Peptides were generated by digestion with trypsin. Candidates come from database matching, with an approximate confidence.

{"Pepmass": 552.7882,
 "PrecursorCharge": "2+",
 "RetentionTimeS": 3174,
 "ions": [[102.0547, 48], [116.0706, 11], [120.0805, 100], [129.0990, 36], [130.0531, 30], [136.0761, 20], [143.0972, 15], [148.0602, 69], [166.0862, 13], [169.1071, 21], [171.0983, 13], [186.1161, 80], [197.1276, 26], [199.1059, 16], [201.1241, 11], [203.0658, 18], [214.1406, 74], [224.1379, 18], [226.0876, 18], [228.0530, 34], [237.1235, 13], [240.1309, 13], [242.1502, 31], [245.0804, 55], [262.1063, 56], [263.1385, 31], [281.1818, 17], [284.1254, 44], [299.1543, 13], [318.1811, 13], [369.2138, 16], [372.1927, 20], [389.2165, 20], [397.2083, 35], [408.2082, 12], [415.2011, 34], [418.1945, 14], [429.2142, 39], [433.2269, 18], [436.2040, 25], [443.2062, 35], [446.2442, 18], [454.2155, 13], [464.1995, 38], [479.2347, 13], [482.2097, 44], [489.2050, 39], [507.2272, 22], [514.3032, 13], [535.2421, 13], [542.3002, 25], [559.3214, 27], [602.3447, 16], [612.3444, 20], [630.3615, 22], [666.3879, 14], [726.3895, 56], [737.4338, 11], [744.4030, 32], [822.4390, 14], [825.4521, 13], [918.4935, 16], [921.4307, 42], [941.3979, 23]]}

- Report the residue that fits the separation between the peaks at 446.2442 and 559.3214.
  The gap comes to 113.0772. The residue that fits is leucine or isoleucine (L/I), residue mass 113.0841.

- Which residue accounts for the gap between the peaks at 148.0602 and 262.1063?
  Measured gap 114.0461 versus residue mass 114.0429: a match to asparagine (N).

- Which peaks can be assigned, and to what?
  148.0602 y1+ +E; 262.1063 y2+ +N; 242.1502 b2+ +QL; 389.2165 b3+ +F; 446.2442 b4+ +G; 559.3214 b5+ +L; 630.3615 b6+ +A; 744.4030 b7+ +N; 245.0804 y2-NH3+; 224.1379 b2-H2O+; 372.1927 b3-NH3+; 429.2142 b4-NH3+; 542.3002 b5-NH3+; 612.3444 b6-H2O+; 726.3895 b7-H2O+; 825.4521 b8-H2O+; 318.1811 int LFG; 102.0547 imm(E); 120.0805 imm(F)

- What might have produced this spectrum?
  QLFGLANVNE (confidence 0.99)

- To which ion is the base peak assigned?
  m/z: 120.0805 | Ion: imm(F) | Description: the immonium ion of phenylalanine

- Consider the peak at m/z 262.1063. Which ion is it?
  The ion y2+ gives the peak at m/z 262.1063; it corresponds to the last 2 residues (NE), charge 1+.

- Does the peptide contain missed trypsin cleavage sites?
  None.

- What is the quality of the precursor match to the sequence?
  By calculation the m/z is 552.7878, which means an error of +0.7 ppm.